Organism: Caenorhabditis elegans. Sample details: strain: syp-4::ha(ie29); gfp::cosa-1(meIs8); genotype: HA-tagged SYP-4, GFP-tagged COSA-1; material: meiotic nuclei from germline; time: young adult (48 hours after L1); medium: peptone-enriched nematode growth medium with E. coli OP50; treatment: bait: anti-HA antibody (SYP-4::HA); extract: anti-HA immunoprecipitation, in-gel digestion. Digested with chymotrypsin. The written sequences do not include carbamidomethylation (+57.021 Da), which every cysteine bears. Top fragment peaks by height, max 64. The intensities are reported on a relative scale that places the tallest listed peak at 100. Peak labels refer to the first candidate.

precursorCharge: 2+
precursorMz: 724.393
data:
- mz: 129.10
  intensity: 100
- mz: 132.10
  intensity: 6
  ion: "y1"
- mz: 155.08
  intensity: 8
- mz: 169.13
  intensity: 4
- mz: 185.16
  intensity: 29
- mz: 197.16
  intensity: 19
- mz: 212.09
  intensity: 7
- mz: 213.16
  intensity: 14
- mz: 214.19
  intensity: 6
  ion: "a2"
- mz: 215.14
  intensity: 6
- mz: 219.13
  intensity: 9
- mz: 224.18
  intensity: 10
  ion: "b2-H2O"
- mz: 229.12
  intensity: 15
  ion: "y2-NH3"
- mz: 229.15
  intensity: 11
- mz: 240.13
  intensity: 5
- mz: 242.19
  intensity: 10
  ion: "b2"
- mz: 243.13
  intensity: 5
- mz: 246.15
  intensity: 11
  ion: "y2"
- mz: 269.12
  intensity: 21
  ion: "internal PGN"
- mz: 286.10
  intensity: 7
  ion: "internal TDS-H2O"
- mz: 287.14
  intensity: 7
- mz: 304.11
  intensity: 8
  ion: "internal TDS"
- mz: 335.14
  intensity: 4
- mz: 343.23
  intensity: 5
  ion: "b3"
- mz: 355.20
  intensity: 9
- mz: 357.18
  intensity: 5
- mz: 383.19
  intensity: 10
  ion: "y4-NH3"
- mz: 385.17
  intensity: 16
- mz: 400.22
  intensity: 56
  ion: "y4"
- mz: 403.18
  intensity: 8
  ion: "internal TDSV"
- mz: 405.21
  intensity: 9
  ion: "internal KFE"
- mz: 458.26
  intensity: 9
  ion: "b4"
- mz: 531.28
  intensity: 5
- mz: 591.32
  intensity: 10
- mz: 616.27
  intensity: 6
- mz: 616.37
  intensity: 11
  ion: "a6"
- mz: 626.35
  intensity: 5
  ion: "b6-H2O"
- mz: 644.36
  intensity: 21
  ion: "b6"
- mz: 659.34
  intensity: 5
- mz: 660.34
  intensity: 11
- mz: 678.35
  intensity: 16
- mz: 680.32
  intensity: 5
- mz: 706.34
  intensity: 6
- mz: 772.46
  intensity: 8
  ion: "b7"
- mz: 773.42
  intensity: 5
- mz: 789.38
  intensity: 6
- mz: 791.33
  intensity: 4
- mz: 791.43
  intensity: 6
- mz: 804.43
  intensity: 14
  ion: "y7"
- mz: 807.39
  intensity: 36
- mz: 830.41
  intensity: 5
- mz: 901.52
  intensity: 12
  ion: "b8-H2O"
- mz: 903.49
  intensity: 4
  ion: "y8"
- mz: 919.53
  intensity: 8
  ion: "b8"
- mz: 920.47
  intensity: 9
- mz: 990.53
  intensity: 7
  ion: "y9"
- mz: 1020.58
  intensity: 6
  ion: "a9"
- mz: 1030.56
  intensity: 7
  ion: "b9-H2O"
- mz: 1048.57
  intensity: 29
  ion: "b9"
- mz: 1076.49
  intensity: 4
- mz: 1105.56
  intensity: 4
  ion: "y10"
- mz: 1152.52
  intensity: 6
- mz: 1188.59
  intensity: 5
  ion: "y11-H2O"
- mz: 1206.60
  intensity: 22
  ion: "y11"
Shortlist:
  KITDSVKFEPGNL (secure, 99%)
Modified residues: none; Share of listed intensity explained: 47%; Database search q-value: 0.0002; Source protein: Small ribosomal subunit protein eS4 (rps-4, Q9N3X2); Taxon: Caenorhabditis elegans; Neutral mass: 1446.771 Da; Peptide ends: one end was not made by the enzyme; Residues the ladder does not order: K1-I2, P10-G11